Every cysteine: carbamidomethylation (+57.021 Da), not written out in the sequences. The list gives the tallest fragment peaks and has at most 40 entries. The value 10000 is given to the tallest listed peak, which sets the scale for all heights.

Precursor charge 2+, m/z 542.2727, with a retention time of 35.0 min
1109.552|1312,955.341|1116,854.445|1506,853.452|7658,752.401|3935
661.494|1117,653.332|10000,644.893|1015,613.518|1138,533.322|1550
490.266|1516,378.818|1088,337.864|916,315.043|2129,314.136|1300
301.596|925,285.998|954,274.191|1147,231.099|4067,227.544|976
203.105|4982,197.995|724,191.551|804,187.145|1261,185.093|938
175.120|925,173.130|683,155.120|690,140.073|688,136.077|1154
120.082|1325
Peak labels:
immonium Y: 136.077
y1: 175.120
a2: 203.105
b2: 231.099
y2: 274.191
b3-H2O: 314.136
y4: 490.266
y5: 653.332
y6: 752.401
y7: 853.452
Peptide matches:
  TETVYSEVR (confidence 0.99)
Calculated monoisotopic mass: 1082.5244 Da
Precursor mass error: +5.9 ppm
Explained intensity: 62%
Source protein: Platelet endothelial cell adhesion molecule (PECAM1, P16284)
Protein positions: 709-717

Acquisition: The sample was prepared from Homo sapiens. Ion dissociation was performed by HCD.